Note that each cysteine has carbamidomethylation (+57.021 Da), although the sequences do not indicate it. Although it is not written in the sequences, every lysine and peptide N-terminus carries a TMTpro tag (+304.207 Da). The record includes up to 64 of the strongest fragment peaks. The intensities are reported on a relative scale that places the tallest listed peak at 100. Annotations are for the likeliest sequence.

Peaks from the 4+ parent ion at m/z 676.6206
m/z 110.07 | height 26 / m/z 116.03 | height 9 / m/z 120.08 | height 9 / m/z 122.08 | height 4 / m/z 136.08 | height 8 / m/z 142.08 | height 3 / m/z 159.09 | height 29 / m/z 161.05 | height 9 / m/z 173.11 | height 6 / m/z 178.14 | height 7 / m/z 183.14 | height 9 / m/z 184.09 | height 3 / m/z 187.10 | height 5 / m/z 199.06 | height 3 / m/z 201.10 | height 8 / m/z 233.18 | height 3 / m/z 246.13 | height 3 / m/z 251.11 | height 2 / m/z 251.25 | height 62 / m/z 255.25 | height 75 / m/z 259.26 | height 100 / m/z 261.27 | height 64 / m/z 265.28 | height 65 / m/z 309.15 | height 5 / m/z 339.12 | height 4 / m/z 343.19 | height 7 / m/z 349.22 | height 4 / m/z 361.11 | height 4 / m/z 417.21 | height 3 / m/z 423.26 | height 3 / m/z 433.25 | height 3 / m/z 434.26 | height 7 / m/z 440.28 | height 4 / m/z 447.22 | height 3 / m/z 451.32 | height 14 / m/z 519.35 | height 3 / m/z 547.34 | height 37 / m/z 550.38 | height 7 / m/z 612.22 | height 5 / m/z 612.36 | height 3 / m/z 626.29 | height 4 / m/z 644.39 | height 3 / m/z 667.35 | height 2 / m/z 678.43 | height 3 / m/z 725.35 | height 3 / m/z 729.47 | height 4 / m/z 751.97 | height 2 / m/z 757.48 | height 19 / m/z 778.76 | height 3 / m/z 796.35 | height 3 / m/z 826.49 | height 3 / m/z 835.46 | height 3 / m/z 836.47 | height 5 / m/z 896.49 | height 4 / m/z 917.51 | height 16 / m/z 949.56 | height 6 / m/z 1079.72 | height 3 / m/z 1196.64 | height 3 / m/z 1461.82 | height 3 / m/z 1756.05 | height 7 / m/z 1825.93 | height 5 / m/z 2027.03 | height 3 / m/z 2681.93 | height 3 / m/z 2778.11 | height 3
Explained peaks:
ion	m/z
y1 +K	451.32
y2 +V	550.38
y6	949.56
b1 +E	434.26
b2 +I	547.34
b3 +P	644.39
b4 +L	757.48
b5 +C	917.51
b13	1825.93
a2	519.35
H immonium	110.07
W immonium	159.09
Candidate: EIPLCIAGWCHLAEAQVK
Match probability: 0.99
Modifications: only the fixed ones; Elemental formula: C109[13C]14H197N27[15N]4O32S2; Calculated mass: 2702.4533 Da; Mass error: -0.0 ppm; Observed mass: 2702.453 Da

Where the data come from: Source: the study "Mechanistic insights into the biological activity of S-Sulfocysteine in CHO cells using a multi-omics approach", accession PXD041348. The sample analysed here came from Cricetulus griseus. The sample: run type: fraction series; strain: CHO-K1 GS; material: cells; extract: tryptic peptides, high pH reversed-phase fraction; fraction: fraction 4. The peptides result from digestion with trypsin. MS used: timsTOF Pro.